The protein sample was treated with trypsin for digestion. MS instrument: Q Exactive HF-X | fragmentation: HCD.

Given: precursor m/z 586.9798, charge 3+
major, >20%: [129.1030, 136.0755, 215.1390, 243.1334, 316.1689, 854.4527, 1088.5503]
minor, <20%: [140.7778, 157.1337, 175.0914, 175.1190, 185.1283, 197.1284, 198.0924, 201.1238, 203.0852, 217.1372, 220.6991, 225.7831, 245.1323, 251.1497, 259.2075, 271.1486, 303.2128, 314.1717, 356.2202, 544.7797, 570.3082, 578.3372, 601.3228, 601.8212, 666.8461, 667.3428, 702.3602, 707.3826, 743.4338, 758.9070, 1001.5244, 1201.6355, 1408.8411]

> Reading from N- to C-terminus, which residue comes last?
The residue is lysine (K).

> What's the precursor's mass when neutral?
Applying (m/z − 1.00728) × 3 yields 1757.918 Da.

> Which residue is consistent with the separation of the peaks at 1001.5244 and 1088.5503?
gap=87.0259; residue=serine (S); residue mass=87.0320

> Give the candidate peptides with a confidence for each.
LELAMLSFFEQFRK
How sure: 0.99

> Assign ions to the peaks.
- 129.10: y1-H2O
- 157.13: int. LA-CO
- 175.09: int. AM-CO
- 185.13: int. LA
- 201.12: int. LS
- 203.09: int. AM
- 215.14: a2
- 217.14: int. ML-CO
- 243.13: b2
- 245.13: int. ML
- 303.21: y2
- 314.17: int. ELA
- 316.17: int. LAM
- 356.22: b3
- 544.78: y8++
- 578.34: y4
- 601.32: y9++
- 601.82: y9++ iso1
- 666.85: y10++
- 667.34: y10++ iso1
- 702.36: y11++
- 707.38: y5
- 758.91: y12++
- 854.45: y6
- 1001.52: y7
- 1088.55: y8
- 1201.64: y9

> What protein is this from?
Exportin-7 (XPO7, Q9UIA9), residues 546 to 559.